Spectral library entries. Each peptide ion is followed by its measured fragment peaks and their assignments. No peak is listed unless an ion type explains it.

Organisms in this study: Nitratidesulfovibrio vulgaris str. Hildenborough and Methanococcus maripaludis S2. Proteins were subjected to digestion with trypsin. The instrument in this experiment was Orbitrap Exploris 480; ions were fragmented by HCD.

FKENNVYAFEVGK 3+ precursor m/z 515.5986
102.055:27.4 E immonium
120.081:45.3 F immonium
129.102:99.4 y1-H2O
136.076:100.0 Y immonium
147.113:19.3 y1
204.135:21.4 y2
303.203:24.6 y3
334.177:15.3 internal VYA
348.155:15.2 internal AFE
432.248:13.8 y4
579.316:27.8 y5
616.274:22.7 b5-NH3
633.301:35.8 b5
650.352:51.1 y6
732.369:17.3 b6
813.416:63.5 y7
ID confidence: high

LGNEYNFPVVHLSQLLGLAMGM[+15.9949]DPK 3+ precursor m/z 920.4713
110.071:12.7 H immonium
120.081:42.3 F immonium
129.103:71.3 y1-H2O
136.076:27.8 Y immonium
147.113:21.0 y1
171.114:24.0 b2
197.131:14.2 internal PV
216.099:12.9 internal SQ
226.156:16.4 y2-H2O
244.094:24.2 internal NE
244.166:100.0 y2
285.158:26.2 b3
386.205:14.7 a4
414.200:27.3 b4
560.239:14.2 b5-NH3
563.249:26.2 y5
674.276:15.9 b6-NH3
694.291:30.7 y6
765.328:36.2 y7
799.899:16.2 b14 2+
813.923:13.5 y15 2+
838.384:12.5 b7
863.453:12.6 y16 2+
914.801:15.7 p-NH3 3+
935.433:79.1 b8
961.519:52.4 y18 2+
1035.053:19.7 y19 2+
1048.532:37.9 y10
1083.563:16.4 y20-NH3 2+
1092.075:27.8 y20 2+
1173.612:36.6 y21 2+
ID confidence: fairly high

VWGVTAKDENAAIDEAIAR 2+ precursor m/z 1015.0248
175.120:28.0 y1
286.156:42.1 b2
343.178:85.5 b3
414.253:26.7 a4
430.279:21.5 y4
442.247:21.4 b4
559.323:58.3 y5
614.334:20.9 b6
674.351:32.2 y6
708.365:22.6 y13 2+
787.434:23.0 y7
794.406:44.4 y15 2+
857.454:22.2 b8
858.470:43.4 y8
872.455:74.6 y17 2+
929.511:32.0 y9
965.495:54.7 y18 2+
1006.022:33.2 p-H2O 2+
1043.552:33.3 y10
1172.598:48.5 y11
1287.624:100.0 y12
1415.720:57.9 y13
1486.754:38.6 y14
1587.809:45.0 y15
ID confidence: high

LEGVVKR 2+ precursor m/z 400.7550
102.056:3.1 E immonium
158.093:2.4 y1-NH3
175.120:36.2 y1
215.140:38.4 a2
243.135:19.3 b2
271.178:3.2 y5-NH3 2+
279.691:12.8 y5 2+
286.188:1.0 y2-NH3
300.156:4.7 b3
303.216:3.9 y2
335.207:13.1 y6-H2O 2+
344.214:13.8 y6 2+
384.262:5.1 internal GVVK
392.239:1.2 p-NH3 2+
501.352:4.3 y4
541.343:2.7 y5-NH3
558.376:100.0 y5
669.412:4.0 y6-H2O
687.419:47.0 y6
ID confidence: high

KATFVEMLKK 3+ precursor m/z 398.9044
102.055:28.6 E immonium
104.053:10.6 M immonium
120.081:100.0 F immonium
129.103:70.8 y1-H2O
130.087:13.8 y1-NH3
147.113:19.7 y1
200.141:8.0 b2
257.198:7.2 y2-H2O
275.208:24.4 y2
388.294:12.1 y3
393.229:8.4 p-NH3 3+
431.235:7.6 b4-NH3
448.257:29.3 b4
519.335:23.2 y4
547.326:11.5 b5
630.372:10.2 y5-H2O
648.377:26.7 y5
747.445:10.2 y6
ID confidence: high